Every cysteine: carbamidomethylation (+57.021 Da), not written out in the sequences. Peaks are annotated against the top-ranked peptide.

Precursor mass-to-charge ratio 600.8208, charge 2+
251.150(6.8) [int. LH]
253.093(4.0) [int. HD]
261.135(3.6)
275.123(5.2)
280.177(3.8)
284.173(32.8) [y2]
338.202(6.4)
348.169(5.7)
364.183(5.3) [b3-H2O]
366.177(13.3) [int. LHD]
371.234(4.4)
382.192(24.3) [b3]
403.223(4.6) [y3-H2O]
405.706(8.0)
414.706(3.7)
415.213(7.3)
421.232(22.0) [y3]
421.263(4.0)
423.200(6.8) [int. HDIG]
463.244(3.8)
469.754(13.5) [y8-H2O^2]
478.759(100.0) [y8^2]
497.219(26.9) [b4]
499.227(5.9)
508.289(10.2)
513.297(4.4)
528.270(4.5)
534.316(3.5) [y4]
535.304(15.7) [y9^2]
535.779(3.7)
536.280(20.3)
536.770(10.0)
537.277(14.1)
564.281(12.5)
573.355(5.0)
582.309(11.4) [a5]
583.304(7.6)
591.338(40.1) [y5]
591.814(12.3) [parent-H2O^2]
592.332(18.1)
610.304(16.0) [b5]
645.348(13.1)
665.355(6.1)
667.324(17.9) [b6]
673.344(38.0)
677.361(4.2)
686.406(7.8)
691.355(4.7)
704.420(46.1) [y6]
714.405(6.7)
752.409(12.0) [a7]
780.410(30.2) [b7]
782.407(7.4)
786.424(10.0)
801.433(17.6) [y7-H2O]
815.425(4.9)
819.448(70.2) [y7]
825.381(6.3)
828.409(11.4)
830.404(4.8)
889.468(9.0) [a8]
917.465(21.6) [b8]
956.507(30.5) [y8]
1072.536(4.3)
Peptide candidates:
1. MLHDIGLHHK [0.99]
Bond coverage: 8 of 9; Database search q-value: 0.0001; Order taken from the database: H9-K10

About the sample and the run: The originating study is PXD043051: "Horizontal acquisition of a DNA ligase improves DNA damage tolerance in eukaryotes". Sample organism: Adineta vaga. Sample details: material: whole animal soluble protein extract. The proteins underwent trypsin digestion. Recorded on timsTOF Pro.